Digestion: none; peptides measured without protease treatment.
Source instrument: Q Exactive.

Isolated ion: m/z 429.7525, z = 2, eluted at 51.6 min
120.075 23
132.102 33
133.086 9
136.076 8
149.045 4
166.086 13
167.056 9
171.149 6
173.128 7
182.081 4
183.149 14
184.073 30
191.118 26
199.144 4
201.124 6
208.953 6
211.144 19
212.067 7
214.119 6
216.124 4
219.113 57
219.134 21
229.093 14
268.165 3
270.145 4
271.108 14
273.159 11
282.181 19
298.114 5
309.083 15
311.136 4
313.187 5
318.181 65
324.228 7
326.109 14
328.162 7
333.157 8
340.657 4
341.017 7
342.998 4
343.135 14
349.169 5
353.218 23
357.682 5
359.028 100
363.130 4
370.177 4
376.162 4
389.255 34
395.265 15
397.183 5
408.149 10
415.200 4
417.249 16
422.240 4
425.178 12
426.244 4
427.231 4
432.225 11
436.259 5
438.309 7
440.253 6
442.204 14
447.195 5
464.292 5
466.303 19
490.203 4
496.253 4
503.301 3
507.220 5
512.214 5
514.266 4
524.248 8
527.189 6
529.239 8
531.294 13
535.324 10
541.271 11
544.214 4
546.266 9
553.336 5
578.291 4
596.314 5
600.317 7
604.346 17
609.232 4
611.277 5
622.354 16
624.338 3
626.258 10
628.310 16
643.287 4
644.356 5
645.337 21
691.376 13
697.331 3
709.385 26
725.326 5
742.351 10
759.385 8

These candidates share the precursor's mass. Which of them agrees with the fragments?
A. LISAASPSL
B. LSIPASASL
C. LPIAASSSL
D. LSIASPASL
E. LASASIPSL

Answer: C
Match counts for b and y ions: 2 for A, 3 for B, 7 for C, 3 for D and 2 for E.

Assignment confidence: 98%
Matched peaks: 132.102 [y1]; 219.134 [y2]; 211.144 [b2]; 324.228 [b3]; 395.265 [b4]; 466.303 [b5]; 553.336 [b6]; 201.124 [y2-18]; 535.324 [b6-18]; 622.354 [b7-18]; 709.385 [b8-18]; 183.149 [a2]; 438.309 [a5]